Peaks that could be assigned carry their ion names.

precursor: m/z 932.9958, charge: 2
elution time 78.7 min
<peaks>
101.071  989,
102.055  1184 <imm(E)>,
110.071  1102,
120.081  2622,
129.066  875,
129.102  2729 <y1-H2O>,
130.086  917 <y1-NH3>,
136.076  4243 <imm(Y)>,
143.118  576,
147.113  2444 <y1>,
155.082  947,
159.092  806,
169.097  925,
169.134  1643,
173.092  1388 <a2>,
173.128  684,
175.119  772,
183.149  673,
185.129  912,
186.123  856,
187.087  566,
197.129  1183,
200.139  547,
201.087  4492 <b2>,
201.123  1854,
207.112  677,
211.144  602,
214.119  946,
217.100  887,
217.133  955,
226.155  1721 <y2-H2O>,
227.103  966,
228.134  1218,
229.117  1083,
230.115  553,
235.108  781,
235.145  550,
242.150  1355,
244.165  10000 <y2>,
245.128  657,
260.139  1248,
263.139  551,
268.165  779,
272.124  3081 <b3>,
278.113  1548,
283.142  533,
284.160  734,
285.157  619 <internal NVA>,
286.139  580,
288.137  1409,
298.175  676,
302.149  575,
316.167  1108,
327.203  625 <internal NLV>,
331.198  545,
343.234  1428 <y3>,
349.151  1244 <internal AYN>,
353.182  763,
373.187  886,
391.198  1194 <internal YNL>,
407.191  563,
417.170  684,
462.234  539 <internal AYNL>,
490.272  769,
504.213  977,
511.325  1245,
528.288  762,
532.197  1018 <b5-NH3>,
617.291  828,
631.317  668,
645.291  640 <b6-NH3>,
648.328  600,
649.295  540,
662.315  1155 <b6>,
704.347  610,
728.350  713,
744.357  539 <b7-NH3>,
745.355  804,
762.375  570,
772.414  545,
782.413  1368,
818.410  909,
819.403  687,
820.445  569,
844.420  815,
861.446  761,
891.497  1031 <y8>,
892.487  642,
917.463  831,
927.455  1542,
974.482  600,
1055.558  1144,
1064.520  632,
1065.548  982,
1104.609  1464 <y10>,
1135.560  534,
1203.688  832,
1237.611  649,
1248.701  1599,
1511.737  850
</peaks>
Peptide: AEAYNLVNVASNYLVPK, 0.99
PTMs: none
Theoretical neutral mass: 1863.9731 Da
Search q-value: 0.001
Source protein: DNA-directed RNA polymerase I subunit RPA1 (RpI1, P91875)
Location: 583-599
Observed mass: 1863.977 Da

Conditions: Derived from Drosophila melanogaster. Digestion enzyme: trypsin. The peptide ions were fragmented by HCD; the mass spectrometer was Q Exactive.